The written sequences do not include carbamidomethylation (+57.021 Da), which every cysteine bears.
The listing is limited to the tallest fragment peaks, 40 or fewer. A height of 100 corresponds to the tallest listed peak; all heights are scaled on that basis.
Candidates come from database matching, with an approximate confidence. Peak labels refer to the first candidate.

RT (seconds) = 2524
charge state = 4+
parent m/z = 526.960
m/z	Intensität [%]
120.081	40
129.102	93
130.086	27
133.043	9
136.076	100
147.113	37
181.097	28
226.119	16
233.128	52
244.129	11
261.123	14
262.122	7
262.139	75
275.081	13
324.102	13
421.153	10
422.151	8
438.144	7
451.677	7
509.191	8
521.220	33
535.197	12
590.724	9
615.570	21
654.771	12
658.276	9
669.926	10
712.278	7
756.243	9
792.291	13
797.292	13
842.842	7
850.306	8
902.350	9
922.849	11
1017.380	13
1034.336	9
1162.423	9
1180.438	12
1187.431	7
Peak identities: y1 = 147.113, y2 = 262.139, y5 = 521.220, y6 = 658.276, y8 = 902.350, y8++ = 451.677, y9 = 1017.380, y9++ = 509.191, y10 = 1180.438, y10++ = 590.724, y11++ = 654.771, y12++ = 712.278, y14++ = 842.842, y15++ = 922.849, y15+++ = 615.570, y16+++ = 669.926, b2 = 261.123, b3 = 421.153, b4 = 535.197, b6 = 797.292, y1-H2O = 129.102, y1-NH3 = 130.086, y2-H2O = 244.129, y10-H2O = 1162.423, a2 = 233.128, internal-CN = 275.081, internal-YC = 324.102, internal-CNF = 422.151, internal-YCN = 438.144, immonium F = 120.081, immonium C(cam) = 133.043, immonium Y = 136.076
Best match: PYCNFDKYDEDHSGDDK (firm, 99%)
PTMs: only the fixed ones
Elemental formula: C89H121N23O35S
Monoisotopic mass: 2103.8116 Da
Measured neutral mass: 2103.811 Da

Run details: Protease for the digest: trypsin. Instrument: Orbitrap Exploris 480, HCD.